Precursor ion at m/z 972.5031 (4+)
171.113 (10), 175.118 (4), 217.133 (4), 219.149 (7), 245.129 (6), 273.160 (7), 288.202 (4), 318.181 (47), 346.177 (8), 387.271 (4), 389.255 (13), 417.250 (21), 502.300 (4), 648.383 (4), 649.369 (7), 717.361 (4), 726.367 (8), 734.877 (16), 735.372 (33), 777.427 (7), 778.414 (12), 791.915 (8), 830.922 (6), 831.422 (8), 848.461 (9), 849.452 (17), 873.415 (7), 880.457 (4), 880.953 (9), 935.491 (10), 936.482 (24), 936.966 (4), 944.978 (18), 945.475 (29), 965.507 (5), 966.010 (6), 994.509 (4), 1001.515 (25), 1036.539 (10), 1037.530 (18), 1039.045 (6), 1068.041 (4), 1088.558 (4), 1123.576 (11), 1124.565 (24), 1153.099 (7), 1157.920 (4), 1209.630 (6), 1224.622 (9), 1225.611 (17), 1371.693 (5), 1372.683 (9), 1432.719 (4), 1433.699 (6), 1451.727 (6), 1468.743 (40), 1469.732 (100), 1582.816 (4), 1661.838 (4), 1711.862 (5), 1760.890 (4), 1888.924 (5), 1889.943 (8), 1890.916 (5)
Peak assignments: y1 +R at 175.118, y2 +L at 288.202, y3 +V at 387.271, y4 +N[Deamidated] at 502.300, y5 +F at 649.369, y6 +E at 778.414, y7 +A at 849.452, y8 +S at 936.482, y9 +T at 1037.530, y10 +S at 1124.565, y11 +T at 1225.611, y12 +F at 1372.683, y13 +P at 1469.732, y13++ at 735.372, y14 +L at 1582.816, y14++ at 791.915, y15 +E at 1711.862, b2 +AV at 171.113, b3 +F at 318.181, b4 +V at 417.250, b19++ at 965.507, b20++ +F at 1039.045, b22++ +VE at 1153.099, b23++ +L at 1209.630, y13-H2O at 1451.727, y13-H2O++ at 726.367, a4 at 389.255, int(PF-CO) at 217.133, int(PF) at 245.129, int(PFT) at 346.177, b19++ 13C at 966.010
Peptide call: AVFVPNASYSGPVKPSLSQFVELPFTSTSAEFN[Deamidated]VLR - high
Calculated mass: 3885.9829 Da; Backbone bonds with an ion: 20 of 35; Source protein: Periplasmic oligopeptide-binding protein (oppA, A0A0D8FXN5); Protein's organism: Ferrimicrobium acidiphilum; Observed mass: 3885.983 Da; Order taken from the database: A1-V2, P5-Q19

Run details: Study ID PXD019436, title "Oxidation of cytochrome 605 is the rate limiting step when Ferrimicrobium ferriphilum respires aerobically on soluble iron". Organism: Ferrimicrobium acidiphilum DSM 19497. Sample conditions: strain: DSM 19497; material: cells. The digesting enzyme was trypsin. Fragmentation: HCD; instrument: Orbitrap Fusion.